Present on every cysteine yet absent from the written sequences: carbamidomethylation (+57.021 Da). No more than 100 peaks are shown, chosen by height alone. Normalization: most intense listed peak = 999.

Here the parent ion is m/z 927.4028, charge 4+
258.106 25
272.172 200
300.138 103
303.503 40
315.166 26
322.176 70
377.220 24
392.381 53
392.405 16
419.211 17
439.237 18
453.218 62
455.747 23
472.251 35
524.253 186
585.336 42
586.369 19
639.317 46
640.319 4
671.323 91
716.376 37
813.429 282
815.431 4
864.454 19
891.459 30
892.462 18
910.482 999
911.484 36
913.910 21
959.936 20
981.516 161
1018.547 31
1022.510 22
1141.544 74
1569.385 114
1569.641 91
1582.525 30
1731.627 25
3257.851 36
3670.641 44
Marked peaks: 272.172 is y2 +PR, 472.251 is y4 +AE, 585.336 is y5 +I, 716.376 is y6 +M, 813.429 is y7 +P, 910.482 is y8 +P, 455.747 is y8++, 981.516 is y9 +A, 1141.544 is y10 +C, 322.176 is b3 +[Gln->pyro-Glu]-QIP, 453.218 is b4 +M, 524.253 is b5 +A, 671.323 is b6 +F, 300.138 is internal PMA, 439.237 is internal PPMI, 639.317 is internal PPMIAE, 640.319 is internal PPMIAE M+1, 911.484 is y8 M+1
Candidates:
* [Gln->pyro-Glu]-QIPMAFVCDKDRDCSDGEDELTCAPPMIAEPR: 90%
Modifications: cyclisation to pyroglutamate on the N-terminus
Precursor mass error: -1.5 ppm
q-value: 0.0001
Precursor neutral mass: 3705.582 Da
Stretches of unproven order: Q1-P3, V7-T22, A29-E30, P31-R32

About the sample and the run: Biological source: Schistosoma mansoni. Recorded for this sample: material: esophageal fragment; time: adult, 45 days after mouse infection. Peptides were generated by digestion with trypsin.